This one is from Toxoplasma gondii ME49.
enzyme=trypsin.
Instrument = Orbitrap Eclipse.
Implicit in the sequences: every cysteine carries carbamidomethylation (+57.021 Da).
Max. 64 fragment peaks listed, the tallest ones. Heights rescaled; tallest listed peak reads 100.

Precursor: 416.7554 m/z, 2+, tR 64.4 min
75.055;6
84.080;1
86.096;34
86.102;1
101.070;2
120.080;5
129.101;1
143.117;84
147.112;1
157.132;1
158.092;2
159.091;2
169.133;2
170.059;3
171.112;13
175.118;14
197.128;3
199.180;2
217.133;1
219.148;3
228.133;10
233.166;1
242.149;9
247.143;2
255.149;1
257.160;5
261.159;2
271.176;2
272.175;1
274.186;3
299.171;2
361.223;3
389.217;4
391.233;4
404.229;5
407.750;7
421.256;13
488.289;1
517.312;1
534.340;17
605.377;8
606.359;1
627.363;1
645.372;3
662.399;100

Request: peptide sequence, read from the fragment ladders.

The neutral mass calculated from the precursor m/z 416.7554 and charge 2+ is 831.496 Da.

Reading from the C-terminal end, the y series starts at water plus a proton (19.018):
y1 175.118: +156.100 = R
y2 274.186: +99.068 = V
y3 421.256: +147.070 = F
y4 534.340: +113.084 = L/I
y5 605.377: +71.037 = A
y6 662.399: +57.022 = G
What remains between the final y ion and the whole peptide (MH+)? 170.10 = possibly A + V, or G + L/I (order not shown)

From a start of one proton (1.007), the b ions read from the N-terminal end:
b2 171.112: +170.105 = possibly A + V, or G + L/I (order not shown)
b3 228.133: +57.021 = G
b4 299.171: +71.038 = A

Combined: [170.105]GALFVR. These steps give only the mass of each gap. L = Leu or Ile.

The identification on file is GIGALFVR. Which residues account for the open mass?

GI weighs 170.106, for the gap of 170.105.
The peptide's calculated mass is 831.497 Da.

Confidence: very high, 99%
Peak assignments: immonium L/I 86.096, immonium F 120.080, a2 143.117, y1-NH3 158.092, b2 171.112, y1 175.118, FV-CO internal 219.148, b3 228.133, LF-CO internal 233.166, IGA internal 242.149, FV internal 247.143, y2-NH3 257.160, LF internal 261.159, a4 271.176, y2 274.186, b4 299.171, GALF internal 389.217, y3-NH3 404.229, p-H2O++ 407.750, y3 421.256, y4-NH3 517.312, y4 534.340, y5 605.377, y6-NH3 645.372, y6 662.399